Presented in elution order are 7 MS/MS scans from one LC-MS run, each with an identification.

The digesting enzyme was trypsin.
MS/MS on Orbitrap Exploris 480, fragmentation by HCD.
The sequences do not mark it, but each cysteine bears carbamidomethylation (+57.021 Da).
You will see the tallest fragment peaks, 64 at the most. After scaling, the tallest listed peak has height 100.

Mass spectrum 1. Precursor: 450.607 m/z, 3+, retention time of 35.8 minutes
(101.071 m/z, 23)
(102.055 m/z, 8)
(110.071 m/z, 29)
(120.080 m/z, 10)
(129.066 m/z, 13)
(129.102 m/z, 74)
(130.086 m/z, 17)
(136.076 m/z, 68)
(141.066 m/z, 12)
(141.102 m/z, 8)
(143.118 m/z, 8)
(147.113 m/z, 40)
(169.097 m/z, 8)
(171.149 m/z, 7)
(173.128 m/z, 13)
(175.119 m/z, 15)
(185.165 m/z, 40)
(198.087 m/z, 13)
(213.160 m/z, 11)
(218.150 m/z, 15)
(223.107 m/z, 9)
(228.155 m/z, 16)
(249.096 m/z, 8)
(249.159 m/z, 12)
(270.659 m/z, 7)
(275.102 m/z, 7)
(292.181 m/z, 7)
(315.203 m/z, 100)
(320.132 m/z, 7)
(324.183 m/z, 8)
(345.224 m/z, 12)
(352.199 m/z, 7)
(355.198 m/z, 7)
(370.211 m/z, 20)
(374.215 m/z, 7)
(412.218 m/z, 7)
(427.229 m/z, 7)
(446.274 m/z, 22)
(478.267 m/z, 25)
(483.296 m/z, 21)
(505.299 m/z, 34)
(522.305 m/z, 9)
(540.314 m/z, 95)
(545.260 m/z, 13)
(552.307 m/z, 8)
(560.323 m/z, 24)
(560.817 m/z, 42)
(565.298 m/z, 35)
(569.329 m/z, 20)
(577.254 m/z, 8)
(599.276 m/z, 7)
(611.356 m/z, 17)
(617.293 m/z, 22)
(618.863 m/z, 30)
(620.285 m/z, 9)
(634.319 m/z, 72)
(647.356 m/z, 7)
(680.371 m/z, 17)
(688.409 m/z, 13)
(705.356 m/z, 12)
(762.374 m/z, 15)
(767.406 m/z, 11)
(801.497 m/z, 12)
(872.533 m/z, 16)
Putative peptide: IVQHAINKTVAR [99%]
Theoretical neutral mass: 1348.7939 Da | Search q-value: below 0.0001
Identified fragments: y(10)-NH3^2+ 560.817, a(2) 185.165, y(9)^2+ 505.299, y(11)^2+ 618.863, imm. H 110.071, y(10)-H2O^2+ 560.323, imm. Q 101.071, y(4) 446.274, y(10)^2+ 569.329, y(8) 872.533, y(1) 175.119, y(6) 688.409, y(7) 801.497, y(3) 345.224, b(2) 213.160

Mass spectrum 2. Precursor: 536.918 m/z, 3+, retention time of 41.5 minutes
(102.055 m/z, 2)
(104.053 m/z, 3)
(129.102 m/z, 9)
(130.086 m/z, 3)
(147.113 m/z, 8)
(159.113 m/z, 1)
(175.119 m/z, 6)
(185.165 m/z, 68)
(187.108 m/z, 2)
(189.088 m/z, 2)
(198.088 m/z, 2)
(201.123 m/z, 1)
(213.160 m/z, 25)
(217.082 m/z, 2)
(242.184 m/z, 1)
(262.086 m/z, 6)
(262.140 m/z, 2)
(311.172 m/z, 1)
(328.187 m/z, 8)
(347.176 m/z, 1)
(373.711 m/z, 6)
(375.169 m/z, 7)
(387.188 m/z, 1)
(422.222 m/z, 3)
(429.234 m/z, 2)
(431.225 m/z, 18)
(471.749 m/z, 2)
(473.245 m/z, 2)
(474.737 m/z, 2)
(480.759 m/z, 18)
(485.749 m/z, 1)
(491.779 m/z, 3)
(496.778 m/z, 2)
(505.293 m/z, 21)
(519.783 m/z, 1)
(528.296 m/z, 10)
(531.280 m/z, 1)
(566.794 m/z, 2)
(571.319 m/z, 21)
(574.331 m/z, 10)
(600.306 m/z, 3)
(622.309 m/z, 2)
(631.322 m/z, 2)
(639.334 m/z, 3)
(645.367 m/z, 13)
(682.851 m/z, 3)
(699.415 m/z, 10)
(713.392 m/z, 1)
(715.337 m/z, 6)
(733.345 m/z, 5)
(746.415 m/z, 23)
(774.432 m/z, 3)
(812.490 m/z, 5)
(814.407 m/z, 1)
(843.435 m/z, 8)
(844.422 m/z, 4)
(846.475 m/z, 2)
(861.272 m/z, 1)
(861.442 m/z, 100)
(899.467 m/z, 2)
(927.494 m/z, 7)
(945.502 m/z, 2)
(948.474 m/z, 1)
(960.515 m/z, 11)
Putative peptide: ESMEALASKEQEEK [90%]
Theoretical neutral mass: 1607.7349 Da | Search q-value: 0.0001 | Protein match: Endonuclease MutS2 (mutS2, A0A412XQ18)
Identified fragments: y(1)-H2O 129.102, y(1) 147.113, imm. M 104.053, y(1)-NH3 130.086, y(10)^2+ 566.794, y(11)^2+ 631.322, a(1) 102.055, y(11)-H2O^2+ 622.309, b(2) 217.082, y(8)^2+ 474.737, a(2) 189.088, y(8) 948.474, y(9)^2+ 531.280, y(3)-H2O 387.188
Probable co-eluting peptide: LVDTAGRVDK (2+), giving b(2) 213.160, y(2) 262.140, b(3) 328.187, b(4) 429.234, y(5) 574.331, y(6) 645.367, b(7) 713.392, y(7) 746.415, y(8) 861.442, b(9) 927.494, y(9) 960.515

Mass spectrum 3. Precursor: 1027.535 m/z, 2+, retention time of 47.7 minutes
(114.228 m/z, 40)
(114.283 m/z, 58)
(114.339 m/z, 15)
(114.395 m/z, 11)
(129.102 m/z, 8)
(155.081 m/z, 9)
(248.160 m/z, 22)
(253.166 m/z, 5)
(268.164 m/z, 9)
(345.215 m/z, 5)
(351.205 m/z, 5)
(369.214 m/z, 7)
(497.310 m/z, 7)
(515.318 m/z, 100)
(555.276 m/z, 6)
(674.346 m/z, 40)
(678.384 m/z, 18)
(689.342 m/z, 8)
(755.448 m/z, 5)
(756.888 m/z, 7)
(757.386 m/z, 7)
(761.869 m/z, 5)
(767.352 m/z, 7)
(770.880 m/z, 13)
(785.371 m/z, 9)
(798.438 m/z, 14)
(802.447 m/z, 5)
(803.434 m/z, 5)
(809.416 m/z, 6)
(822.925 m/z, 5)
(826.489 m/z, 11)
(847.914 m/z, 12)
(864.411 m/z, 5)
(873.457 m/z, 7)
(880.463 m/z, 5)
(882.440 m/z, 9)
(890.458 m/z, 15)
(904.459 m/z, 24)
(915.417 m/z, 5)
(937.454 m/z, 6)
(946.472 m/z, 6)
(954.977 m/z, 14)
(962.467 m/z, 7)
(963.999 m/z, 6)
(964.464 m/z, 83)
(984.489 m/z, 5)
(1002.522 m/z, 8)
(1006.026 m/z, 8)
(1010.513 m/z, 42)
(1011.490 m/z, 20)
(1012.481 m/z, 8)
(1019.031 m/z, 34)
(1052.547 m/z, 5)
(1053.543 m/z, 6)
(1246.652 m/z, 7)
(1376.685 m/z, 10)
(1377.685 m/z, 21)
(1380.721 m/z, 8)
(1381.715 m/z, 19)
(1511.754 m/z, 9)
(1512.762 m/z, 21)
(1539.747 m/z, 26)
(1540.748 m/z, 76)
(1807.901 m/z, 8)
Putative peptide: LRSTTDKAEATAMYPGITK [90%]
Theoretical neutral mass: 2053.0514 Da | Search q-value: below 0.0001 | Protein match: Small ribosomal subunit protein bS20 (rpsT, A0A3E4IPG9)
Identified fragments: y(5) 515.318, b(6) 674.346, prec-NH3^2+ 1019.031, b(14) 1539.747, y(2) 248.160, y(6) 678.384, b(13) 1376.685, a(14) 1511.754, PGI internal 268.164, y(13) 1380.721, y(1)-H2O 129.102, b(9) 1002.522, PGIT internal 369.214, y(5)-H2O 497.310, y(10) iso1 1053.543, y(7) 809.416, b(7) 802.447, b(2)-NH3 253.166, y(10) 1052.547, b(14)-NH3^2+ 761.869, y(8) 880.463

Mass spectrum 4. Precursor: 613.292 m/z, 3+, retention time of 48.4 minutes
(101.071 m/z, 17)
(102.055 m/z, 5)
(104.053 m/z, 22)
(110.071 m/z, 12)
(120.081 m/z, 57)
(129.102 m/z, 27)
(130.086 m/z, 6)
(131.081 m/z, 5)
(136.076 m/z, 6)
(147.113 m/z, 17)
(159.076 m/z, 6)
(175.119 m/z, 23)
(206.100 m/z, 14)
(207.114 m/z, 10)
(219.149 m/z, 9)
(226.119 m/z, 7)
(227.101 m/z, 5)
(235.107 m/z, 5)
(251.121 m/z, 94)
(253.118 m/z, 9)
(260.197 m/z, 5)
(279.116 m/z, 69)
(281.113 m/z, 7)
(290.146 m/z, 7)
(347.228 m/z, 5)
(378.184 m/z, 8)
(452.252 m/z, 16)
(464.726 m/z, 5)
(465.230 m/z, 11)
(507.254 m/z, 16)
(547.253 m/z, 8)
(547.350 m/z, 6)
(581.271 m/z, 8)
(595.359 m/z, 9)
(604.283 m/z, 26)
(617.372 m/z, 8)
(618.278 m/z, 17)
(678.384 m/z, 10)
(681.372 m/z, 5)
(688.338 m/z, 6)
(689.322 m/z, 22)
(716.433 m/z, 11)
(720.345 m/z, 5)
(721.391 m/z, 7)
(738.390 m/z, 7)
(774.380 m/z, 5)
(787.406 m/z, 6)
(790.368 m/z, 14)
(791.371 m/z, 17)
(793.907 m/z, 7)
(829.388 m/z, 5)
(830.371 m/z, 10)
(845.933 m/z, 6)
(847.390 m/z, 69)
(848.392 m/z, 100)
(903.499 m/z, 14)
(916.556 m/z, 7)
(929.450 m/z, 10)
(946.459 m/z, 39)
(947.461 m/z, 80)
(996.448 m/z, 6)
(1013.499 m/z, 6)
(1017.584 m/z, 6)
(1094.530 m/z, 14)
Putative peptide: ASM(ox)KEEDQPQMTVSLK [90%]
Theoretical neutral mass: 1836.8598 Da | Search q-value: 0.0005 | Protein match: Biopolymer transporter ExbD (DW712_06355, A0A139KNY0)
Identified fragments: y(1)-H2O 129.102, imm. M 104.053, imm. Q 101.071, y(1) 147.113, y(8)^2+ 452.252, y(8) 903.499, y(6) 678.384, b(2) 159.076, y(1)-NH3 130.086, y(5) 547.350, y(3) 347.228, imm. E 102.055, y(2) 260.197, a(2) 131.081
Probable co-eluting peptide: MFVGTAAQEDR (2+), giving y(1) 175.119, b(2) 279.116, y(2) 290.146, b(3) 378.184, y(6) 689.322, y(7) 790.368, y(8) 847.390, y(9) 946.459

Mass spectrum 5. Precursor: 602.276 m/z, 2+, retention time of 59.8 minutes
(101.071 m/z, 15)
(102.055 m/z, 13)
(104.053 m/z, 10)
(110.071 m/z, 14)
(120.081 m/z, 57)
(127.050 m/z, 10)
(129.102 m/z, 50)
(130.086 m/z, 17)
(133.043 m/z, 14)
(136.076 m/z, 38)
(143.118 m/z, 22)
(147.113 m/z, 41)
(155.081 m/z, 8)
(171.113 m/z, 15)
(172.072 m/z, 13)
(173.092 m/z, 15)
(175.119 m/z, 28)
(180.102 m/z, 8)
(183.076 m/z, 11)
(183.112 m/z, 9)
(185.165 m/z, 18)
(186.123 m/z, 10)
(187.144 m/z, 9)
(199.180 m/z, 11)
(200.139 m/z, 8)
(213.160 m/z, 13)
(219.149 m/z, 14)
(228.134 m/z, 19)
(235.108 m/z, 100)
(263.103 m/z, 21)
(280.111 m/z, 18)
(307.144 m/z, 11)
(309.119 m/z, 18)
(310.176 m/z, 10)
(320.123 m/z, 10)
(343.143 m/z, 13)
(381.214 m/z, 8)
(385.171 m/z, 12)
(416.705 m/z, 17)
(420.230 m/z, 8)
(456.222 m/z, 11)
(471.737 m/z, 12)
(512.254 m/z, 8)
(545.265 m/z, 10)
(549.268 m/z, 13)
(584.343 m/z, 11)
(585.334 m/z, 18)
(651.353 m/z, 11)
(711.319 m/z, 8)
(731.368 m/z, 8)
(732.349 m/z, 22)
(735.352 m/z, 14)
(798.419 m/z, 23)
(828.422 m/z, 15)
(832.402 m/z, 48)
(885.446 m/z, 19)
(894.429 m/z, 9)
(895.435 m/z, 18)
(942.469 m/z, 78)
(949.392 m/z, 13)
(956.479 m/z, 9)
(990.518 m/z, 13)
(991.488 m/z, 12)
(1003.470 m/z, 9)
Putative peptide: EAGNPWELCK [99%]
Theoretical neutral mass: 1202.5390 Da | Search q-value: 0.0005
Identified fragments: y(1)-H2O 129.102, y(6) 832.402, y(1) 147.113, y(1)-NH3 130.086, y(6)^2+ 416.705, a(2) 173.092, imm. C(cam) 133.043, y(5) 735.352, a(1) 102.055, y(4) 549.268, b(2)-H2O 183.076, y(2) 307.144, y(8) 1003.470, y(3) 420.230
Probable co-eluting peptide: DFGSFDNFKK (2+), giving b(2) 263.103, b(3) 320.123, y(6) 798.419, y(7) 885.446, y(8) 942.469

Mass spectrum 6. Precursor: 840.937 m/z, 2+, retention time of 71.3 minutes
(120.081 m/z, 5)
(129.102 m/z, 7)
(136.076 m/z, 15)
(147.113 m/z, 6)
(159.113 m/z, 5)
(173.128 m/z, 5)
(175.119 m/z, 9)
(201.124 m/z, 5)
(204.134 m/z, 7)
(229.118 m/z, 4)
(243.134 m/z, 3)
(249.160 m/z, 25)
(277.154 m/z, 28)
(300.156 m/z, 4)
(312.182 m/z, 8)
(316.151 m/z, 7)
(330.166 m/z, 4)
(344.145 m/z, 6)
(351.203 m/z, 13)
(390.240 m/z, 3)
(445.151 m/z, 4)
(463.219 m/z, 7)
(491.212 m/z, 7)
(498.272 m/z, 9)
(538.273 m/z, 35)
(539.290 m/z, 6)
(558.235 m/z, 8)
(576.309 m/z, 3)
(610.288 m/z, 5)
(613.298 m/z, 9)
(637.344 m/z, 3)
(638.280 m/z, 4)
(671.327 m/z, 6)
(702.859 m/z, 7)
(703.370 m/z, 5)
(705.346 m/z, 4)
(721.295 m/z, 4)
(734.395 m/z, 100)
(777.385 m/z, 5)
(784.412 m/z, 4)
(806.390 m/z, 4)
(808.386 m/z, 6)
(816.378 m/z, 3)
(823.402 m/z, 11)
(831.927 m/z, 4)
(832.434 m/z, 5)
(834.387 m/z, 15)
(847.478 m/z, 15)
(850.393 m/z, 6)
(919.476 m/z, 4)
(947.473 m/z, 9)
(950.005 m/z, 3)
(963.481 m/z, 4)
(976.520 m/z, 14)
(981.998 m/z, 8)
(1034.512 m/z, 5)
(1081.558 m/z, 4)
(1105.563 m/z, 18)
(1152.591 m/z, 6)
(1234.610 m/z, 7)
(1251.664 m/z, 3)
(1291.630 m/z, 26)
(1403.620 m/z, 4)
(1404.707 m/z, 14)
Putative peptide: YLLGEEEIPVPEHR [99%]
Theoretical neutral mass: 1679.8519 Da | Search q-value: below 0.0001
Identified fragments: y(6) 734.395, y(4) 538.273, b(2) 277.154, y(11) 1291.630, a(2) 249.160, y(9) 1105.563, y(7) 847.478, imm. Y 136.076, b(7) 834.387, y(12) 1404.707, y(8) 976.520, y(1) 175.119, b(8) 947.473, y(12)^2+ 702.859, y(10) 1234.610, prec-H2O^2+ iso1 832.434, LGE internal 300.156, a(7) 806.390, prec-H2O^2+ 831.927, b(6) 705.346, a(8) 919.476, b(3) 390.240, b(5) 576.309, b(7)-H2O 816.378, y(5) 637.344, EI internal 243.134

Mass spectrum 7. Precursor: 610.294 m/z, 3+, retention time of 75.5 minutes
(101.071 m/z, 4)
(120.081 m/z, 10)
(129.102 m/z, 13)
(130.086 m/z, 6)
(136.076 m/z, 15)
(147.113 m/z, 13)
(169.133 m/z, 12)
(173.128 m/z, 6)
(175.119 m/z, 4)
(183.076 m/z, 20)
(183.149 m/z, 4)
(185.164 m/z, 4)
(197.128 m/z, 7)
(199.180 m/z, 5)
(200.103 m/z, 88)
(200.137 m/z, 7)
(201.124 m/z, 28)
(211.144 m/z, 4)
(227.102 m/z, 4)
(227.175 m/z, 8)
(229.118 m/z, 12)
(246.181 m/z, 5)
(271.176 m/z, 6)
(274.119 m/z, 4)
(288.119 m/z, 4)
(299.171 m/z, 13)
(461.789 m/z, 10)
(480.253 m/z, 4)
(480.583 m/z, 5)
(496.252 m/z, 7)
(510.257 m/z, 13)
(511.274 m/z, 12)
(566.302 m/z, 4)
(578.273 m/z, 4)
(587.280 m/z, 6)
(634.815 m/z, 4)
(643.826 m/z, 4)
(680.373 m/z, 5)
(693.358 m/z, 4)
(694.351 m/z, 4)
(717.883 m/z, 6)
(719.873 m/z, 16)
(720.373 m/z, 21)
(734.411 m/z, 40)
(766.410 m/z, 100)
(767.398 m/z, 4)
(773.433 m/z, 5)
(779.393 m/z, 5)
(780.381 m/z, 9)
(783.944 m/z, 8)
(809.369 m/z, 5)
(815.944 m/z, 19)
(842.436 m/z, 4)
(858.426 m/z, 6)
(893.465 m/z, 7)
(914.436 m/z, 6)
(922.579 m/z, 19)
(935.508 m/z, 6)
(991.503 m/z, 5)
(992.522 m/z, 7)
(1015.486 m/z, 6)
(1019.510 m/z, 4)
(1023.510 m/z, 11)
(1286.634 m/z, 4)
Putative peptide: DIVSEAAQTGYQQSFGK [90%]
Theoretical neutral mass: 1827.8639 Da | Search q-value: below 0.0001
Identified fragments: a(2) 201.124, imm. Y 136.076, y(1)-H2O 129.102, y(1) 147.113, b(2) 229.118, imm. F 120.081, y(8) 914.436, y(9) 1015.486, y(1)-NH3 130.086, y(6) 694.351, imm. Q 101.071